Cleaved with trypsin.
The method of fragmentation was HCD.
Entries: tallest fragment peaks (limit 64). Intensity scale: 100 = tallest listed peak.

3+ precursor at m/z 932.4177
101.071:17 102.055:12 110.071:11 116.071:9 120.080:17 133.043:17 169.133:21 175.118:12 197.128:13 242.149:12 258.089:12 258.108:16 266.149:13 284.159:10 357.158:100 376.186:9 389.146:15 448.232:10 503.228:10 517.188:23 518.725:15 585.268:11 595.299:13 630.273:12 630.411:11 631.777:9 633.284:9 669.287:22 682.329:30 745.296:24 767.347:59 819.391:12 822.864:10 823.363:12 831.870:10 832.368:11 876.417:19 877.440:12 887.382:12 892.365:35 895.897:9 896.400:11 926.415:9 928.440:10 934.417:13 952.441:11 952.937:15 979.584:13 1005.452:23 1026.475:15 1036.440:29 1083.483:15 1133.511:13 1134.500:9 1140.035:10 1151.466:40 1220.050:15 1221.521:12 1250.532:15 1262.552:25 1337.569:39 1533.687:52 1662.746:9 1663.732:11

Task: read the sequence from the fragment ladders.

In neutral form, the 3+ precursor at m/z 932.4177 has a mass of 2794.231 Da.

We read the y series from the C-terminus, starting from water plus a proton (19.018):
y1 175.118: +156.100 = R
y3 448.232: +273.114 = a gap (could be C(+57.02) + L/I, or S + W, in either order)
y4 595.299: +147.067 = F
y5 682.329: +87.030 = S
y6 819.391: +137.062 = H
y7 876.417: +57.026 = G
y8 1036.440: +160.023 = C(+57.02)
y9 1151.466: +115.026 = D
y10 1250.532: +99.066 = V
y11 1337.569: +87.037 = S
y13 1533.687: +196.118 = a gap (could be P + V, in either order)
y14 1662.746: +129.059 = E
From the final y ion to the full peptide (MH+): 1132.49 = residues left unassigned

b ions, from the N-terminus, starting at a proton (1.007):
b2 258.089: +257.082 = a gap (could be C(+57.02) + P, or E + Q, in either order)
b3 357.158: +99.069 = V
b4 517.188: +160.030 = C(+57.02)
b5 630.273: +113.085 = L/I
b6 745.296: +115.023 = D
b7 892.365: +147.069 = F
b8 1005.452: +113.087 = L/I
b9 1133.511: +128.059 = Q
b10 1262.552: +129.041 = E

Sequence with mass gaps: {257.082}VC(cam)LDFLQE{196.118}SVDC(cam)GHSF{273.114}R. Read L as L or I.

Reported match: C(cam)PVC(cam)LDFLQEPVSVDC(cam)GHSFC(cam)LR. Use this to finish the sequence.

C(cam)P accounts for the 257.082 gap (calc. 257.083).
PV accounts for the 196.118 gap (calc. 196.121).
C(cam)L accounts for the 273.114 gap (calc. 273.115).
The peptide's calculated mass is 2794.234 Da.

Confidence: very likely
Other possibilities: PC(cam)VC(cam)LDFLQEPVSVDC(cam)GHSFC(cam)LR (long shot)
Assignments under the best match:
immonium Q 101.071
immonium E 102.055
immonium H 110.071
immonium F 120.080
a1 133.043
internal PV-CO 169.133
y1 175.118
internal PV 197.128
internal LQ 242.149
b2 258.089
internal QE 258.108
internal PVS-H2O 266.149
internal PVS 284.159
b3 357.158
internal LDF 376.186
internal C(cam)LD 389.146
y3 448.232
b4 517.188
y8²⁺ 518.725
internal PVC(cam)LD 585.268
y4 595.299
b5 630.273
y11²⁺ 669.287
y5 682.329
b6 745.296
y13²⁺ 767.347
y6 819.391
y14-H2O²⁺ 822.864
y14-NH3²⁺ 823.363
y14²⁺ 831.870
y14²⁺ M+1 832.368
y7 876.417
y15-NH3²⁺ 887.382
b7 892.365
y15²⁺ 895.897
y15²⁺ M+1 896.400
parent-H2O³⁺ 926.415
y16²⁺ 952.441
y16²⁺ M+1 952.937
b8 1005.452
y8 1036.440
y18²⁺ 1083.483
b9 1133.511
y19²⁺ 1140.035
y9 1151.466
y20²⁺ 1220.050
y10 1250.532
b10 1262.552
y11 1337.569
y13 1533.687
y14 1662.746